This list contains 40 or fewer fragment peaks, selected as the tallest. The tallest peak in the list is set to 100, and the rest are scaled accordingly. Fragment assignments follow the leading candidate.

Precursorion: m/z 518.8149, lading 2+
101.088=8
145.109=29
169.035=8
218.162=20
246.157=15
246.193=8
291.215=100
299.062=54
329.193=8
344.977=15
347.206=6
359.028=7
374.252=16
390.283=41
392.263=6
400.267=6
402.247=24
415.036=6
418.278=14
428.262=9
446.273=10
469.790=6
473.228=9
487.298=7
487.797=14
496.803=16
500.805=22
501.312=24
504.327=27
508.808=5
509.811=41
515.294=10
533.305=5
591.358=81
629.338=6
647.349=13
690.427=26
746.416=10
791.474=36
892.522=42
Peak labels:
291.22 y1 +K(+144.10)
390.28 y2 +V
504.33 y3 +N
591.36 y4 +S
690.43 y5 +V
791.47 y6 +T
246.16 b1 +(+144.10)-T
347.21 b2 +T
446.27 b3 +V
533.31 b4 +S
647.35 b5 +N
746.42 b6 +V
487.30 y3-NH3
329.19 b2-H2O
428.26 b3-H2O
515.29 b4-H2O
629.34 b5-H2O
218.16 a1
418.28 a3
509.81 parent-H2O 2+
145.11 whole tag
Likeliest peptide: (+144.10)-TTVSNVK(+144.10) (0.99)
Modified residues: an iTRAQ 4-plex tag on the N-terminus and an iTRAQ 4-plex tag on K7
Molecular formula: C39[13C]6H81N11[15N]2O14
Theoretical neutral mass: 1035.6168 Da
Mass error: -1.5 ppm
Matched intensity: 64%
Bonds covered: 6 of 6
Protein match: Glutathione peroxidase 3 (GPX3, P22352)
Location: 202-208
Organism: Homo sapiens

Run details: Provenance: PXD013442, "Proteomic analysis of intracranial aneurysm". This one is from Homo sapiens. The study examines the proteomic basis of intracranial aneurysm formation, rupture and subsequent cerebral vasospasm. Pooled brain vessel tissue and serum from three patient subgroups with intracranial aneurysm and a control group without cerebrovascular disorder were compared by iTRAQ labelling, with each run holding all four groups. The peptides result from digestion with trypsin. MS2 spectra: HCD, acquired on LTQ Orbitrap.